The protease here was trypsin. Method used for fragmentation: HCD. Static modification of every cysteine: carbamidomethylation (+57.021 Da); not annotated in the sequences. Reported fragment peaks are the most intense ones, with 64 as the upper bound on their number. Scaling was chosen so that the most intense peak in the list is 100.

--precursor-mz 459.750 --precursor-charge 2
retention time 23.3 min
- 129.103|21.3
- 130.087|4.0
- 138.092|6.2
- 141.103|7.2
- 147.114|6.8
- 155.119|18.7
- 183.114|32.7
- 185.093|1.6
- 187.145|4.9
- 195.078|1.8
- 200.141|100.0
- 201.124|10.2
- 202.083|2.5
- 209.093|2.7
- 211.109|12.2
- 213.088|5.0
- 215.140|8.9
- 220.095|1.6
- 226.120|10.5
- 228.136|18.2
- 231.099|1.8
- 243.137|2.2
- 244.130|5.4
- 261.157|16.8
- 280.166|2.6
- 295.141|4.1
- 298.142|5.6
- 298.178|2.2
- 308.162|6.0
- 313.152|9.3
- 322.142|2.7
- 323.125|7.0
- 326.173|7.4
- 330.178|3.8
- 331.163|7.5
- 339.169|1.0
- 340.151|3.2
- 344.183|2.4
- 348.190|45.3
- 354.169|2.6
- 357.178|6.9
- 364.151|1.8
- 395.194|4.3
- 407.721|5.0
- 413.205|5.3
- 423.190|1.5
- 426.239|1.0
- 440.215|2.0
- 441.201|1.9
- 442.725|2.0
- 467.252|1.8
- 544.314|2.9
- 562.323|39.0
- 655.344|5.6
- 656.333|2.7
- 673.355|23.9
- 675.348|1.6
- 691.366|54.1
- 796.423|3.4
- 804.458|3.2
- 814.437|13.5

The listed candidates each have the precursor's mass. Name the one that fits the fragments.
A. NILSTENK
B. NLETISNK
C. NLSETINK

B fits best. Per candidate, the matched b and y ions number 5 for A, 8 for B and 5 for C.

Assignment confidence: almost certain, 99%
Fragment annotation:
200.14  a2
691.37  y6
348.19  y3
562.32  y5
183.11  internal-IS-H2O
673.36  y6-H2O
129.10  y1-H2O
228.14  b2
261.16  y2
211.11  b2-NH3
201.12  internal-IS
215.14  internal-TI
331.16  y3-NH3
326.17  internal-LET-H2O
357.18  b3
147.11  y1
244.13  y2-NH3
213.09  internal-ET-H2O
187.15  internal-TI-CO
130.09  y1-NH3
330.18  y3-H2O
340.15  b3-NH3
804.46  y7
544.31  y5-H2O
202.08  internal-SN
344.18  internal-LET
243.14  internal-LE
440.22  b4-H2O
441.20  b4-NH3
231.10  internal-ET
339.17  b3-H2O